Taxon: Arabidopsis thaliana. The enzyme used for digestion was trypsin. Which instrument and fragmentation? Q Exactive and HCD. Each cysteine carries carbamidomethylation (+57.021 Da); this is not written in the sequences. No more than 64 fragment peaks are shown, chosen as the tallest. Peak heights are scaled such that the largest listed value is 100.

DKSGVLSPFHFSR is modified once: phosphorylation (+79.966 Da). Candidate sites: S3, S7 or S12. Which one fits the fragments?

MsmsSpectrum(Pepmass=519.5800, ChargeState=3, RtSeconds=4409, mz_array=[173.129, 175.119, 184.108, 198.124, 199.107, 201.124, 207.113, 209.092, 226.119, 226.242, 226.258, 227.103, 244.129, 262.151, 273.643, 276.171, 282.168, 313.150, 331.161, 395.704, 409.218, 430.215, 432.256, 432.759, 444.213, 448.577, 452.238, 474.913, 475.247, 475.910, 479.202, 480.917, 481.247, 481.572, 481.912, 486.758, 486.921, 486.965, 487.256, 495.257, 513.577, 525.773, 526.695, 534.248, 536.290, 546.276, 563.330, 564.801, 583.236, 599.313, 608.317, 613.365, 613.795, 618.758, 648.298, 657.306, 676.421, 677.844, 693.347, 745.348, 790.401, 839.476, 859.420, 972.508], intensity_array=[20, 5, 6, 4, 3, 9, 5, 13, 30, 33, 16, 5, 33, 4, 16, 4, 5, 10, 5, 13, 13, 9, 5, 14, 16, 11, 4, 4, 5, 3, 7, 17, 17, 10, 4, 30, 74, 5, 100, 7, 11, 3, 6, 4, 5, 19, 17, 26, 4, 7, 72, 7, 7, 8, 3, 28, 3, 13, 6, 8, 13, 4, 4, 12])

With the modification at S7, the peptide reads DKSGVLS[Phospho]PFHFSR. The ions b3 at 331.161, y7(2+) at 479.202 and y10(2+) at 613.795 fit S7 and not S3. The modification must be on S7, not on S12, to fit y4(2+) at 273.643, y3 at 409.218 and y4 at 546.276.

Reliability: 99%
Peaks accounted for: y1 = 175.119; b2-H2O = 226.119; b2-NH3 = 227.103; b2 = 244.129; y2 = 262.151; y4(2+) = 273.643; b3-H2O = 313.150; b3 = 331.161; y6(2+) = 395.704; y3 = 409.218; y7-H3PO4(2+) = 430.215; y7(2+) = 479.202; y8-H3PO4(2+) = 486.758; precursor-H3PO4(3+) = 486.921; b5 = 487.256; precursor-H2O(3+) = 513.577; b10-H3PO4(2+) = 525.773; y9-H3PO4(2+) = 536.290; y4 = 546.276; y10-H3PO4(2+) = 564.801; b11-H3PO4(2+) = 599.313; y11-H3PO4(2+) = 608.317; y10(2+) = 613.795; b11(2+) = 648.298; y11(2+) = 657.306; y5 = 693.347; y6 = 790.401; y7-H3PO4 = 859.420; y8-H3PO4 = 972.508